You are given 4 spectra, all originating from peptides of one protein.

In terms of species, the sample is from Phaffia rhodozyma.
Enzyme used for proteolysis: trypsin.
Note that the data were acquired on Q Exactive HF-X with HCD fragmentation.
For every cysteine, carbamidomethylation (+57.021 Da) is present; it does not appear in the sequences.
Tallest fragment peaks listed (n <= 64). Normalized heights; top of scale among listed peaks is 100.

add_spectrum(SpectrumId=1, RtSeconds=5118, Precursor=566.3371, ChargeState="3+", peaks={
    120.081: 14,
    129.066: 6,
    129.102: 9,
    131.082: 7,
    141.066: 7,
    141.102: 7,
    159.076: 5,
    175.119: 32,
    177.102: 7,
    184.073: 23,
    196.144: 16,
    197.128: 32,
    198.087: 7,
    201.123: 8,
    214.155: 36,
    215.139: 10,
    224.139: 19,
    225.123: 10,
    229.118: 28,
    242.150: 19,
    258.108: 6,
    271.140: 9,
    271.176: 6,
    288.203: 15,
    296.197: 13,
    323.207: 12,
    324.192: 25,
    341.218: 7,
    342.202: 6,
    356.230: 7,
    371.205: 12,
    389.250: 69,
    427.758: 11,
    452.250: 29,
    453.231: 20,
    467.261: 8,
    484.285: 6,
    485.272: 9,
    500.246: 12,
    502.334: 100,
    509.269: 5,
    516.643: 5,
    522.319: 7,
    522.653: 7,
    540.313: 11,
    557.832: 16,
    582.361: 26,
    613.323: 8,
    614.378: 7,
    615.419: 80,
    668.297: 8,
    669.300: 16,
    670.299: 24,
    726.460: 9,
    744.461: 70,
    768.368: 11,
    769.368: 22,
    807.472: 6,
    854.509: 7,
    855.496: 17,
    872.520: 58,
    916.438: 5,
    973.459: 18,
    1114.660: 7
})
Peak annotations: 502.33 [y4]; 615.42 [y5]; 744.46 [y6]; 389.25 [y3]; 872.52 [y7]; 214.16 [a2]; 175.12 [y1]; 197.13 [int. LT-H2O]; 452.25 [b4-H2O]; 229.12 [int. VE]; 324.19 [b3-NH3]; 453.23 [b4-NH3]; 242.15 [b2]; 224.14 [b2-H2O]; 855.50 [y7-NH3]; 557.83 [y8 2+]; 288.20 [y2]; 323.21 [b3-H2O]; 500.25 [int. K(gg)QE]; 371.21 [int. K(gg)Q]; 427.76 [y7-H2O 2+]; 215.14 [int. LT]; 225.12 [b2-NH3]; 485.27 [int. ELK(gg)]; 201.12 [int. VE-CO]; 467.26 [int. ELK(gg)-H2O]; 341.22 [b3]; 356.23 [int. LK(gg)]; 614.38 [y9 2+]; 854.51 [y7-H2O]; 1114.66 [y8]; 258.11 [int. QE]; 342.20 [int. LVE]; 484.29 [int. LK(gg)Q]; 271.18 [y2-NH3]; 807.47 [b6-H2O]
Candidate sequences:
1. QLVELK(gg)QELLTLR (0.99)

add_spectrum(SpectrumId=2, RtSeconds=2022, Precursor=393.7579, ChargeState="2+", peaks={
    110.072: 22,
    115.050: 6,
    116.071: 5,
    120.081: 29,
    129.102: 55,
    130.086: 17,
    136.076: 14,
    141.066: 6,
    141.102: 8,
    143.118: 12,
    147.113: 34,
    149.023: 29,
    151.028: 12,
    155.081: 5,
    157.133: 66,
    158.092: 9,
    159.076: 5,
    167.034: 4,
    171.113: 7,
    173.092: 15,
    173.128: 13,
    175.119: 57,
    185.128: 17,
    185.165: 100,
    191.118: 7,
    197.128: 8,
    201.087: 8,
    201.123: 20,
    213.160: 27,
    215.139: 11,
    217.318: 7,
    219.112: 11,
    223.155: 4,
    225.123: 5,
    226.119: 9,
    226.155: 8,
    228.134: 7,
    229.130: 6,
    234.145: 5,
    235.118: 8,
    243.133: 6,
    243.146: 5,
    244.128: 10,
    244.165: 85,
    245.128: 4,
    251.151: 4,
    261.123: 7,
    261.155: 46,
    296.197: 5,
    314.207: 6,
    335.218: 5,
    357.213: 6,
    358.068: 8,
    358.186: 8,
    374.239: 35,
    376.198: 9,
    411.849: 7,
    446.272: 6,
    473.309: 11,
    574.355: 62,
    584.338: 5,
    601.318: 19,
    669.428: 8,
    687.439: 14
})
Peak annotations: 185.17 [a2]; 574.36 [y5]; 129.10 [y1-H2O]; 261.16 [y2]; 374.24 [y3]; 147.11 [y1]; 213.16 [b2]; 130.09 [y1-NH3]; 687.44 [y6]; 473.31 [y4]; 244.13 [y2-NH3]; 669.43 [y6-H2O]; 314.21 [b3]; 357.21 [y3-NH3]; 335.22 [y6-H2O 2+]; 296.20 [b3-H2O]; 243.15 [y2-H2O]
Candidate sequences:
1. VLTVINK (0.99)

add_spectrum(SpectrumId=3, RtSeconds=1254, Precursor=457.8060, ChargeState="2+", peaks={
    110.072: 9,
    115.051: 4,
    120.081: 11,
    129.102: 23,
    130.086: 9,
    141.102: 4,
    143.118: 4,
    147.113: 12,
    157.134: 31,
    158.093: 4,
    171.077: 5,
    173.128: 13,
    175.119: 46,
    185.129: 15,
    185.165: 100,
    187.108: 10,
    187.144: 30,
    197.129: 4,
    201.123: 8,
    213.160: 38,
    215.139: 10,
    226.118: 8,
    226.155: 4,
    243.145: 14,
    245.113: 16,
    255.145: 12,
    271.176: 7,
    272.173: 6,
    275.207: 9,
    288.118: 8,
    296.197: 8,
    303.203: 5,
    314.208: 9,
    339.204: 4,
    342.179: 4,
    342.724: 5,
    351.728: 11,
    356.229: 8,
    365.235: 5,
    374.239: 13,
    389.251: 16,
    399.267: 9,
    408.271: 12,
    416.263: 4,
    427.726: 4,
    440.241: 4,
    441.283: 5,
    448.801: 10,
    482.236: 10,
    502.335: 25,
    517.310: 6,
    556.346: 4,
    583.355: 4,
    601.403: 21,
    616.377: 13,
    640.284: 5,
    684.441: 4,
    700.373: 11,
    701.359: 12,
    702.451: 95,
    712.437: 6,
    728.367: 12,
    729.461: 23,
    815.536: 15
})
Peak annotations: 185.17 [a2]; 702.45 [y6]; 213.16 [b2]; 187.14 [int. LT-CO]; 502.34 [y4]; 129.10 [y1-H2O]; 601.40 [y5]; 389.25 [y3]; 815.54 [y7]; 243.15 [int. NK]; 173.13 [int. TV-CO]; 408.27 [y7 2+]; 147.11 [y1]; 351.73 [y6 2+]; 448.80 [precursor-H2O 2+]; 215.14 [int. LT]; 275.21 [y2]; 314.21 [b3]; 130.09 [y1-NH3]; 399.27 [y7-H2O 2+]; 356.23 [int. INK]; 296.20 [b3-H2O]; 201.12 [int. TV]; 342.72 [y6-H2O 2+]; 684.44 [y6-H2O]; 197.13 [int. LT-H2O]
Candidate sequences:
1. VLTVINKK (0.99)

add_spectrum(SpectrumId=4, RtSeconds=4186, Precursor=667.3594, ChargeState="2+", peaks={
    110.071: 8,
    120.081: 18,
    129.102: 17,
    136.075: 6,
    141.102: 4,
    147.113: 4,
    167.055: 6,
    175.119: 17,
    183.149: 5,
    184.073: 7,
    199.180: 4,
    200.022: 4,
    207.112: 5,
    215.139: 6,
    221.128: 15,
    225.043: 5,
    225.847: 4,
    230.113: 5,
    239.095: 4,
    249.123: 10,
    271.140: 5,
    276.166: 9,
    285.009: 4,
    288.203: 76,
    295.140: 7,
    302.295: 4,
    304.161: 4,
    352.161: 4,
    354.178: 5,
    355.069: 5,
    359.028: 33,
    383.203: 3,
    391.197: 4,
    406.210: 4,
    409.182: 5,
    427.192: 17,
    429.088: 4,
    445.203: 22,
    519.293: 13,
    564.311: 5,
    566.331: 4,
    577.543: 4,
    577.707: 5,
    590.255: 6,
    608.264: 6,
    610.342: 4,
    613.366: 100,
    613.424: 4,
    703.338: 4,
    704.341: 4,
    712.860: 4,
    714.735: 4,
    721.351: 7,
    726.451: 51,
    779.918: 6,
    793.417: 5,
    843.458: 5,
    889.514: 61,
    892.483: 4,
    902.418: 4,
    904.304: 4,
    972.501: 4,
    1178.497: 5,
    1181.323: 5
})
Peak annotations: 613.37 [y5]; 288.20 [y2]; 889.51 [y7]; 726.45 [y6]; 445.20 [b3]; 175.12 [y1]; 427.19 [b3-H2O]; 519.29 [int. K(gg)YL]; 721.35 [b5]; 136.08 [immonium Y]; 608.26 [b4]; 590.26 [b4-H2O]; 406.21 [int. K(gg)Y]; 703.34 [b5-H2O]; 566.33 [y8 2+]
Candidate sequences:
1. DSK(gg)YLPLDLR (0.99)

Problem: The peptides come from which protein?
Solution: Ribosomal protein l35 (A0A0F7SJZ7).

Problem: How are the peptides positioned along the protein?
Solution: QLVELKQELLTLR (24-36), VLTVINK (61-67), VLTVINKK (61-68), DSKYLPLDLR (79-88).

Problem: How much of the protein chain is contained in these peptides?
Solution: They cover 31 of 127 residues (24%).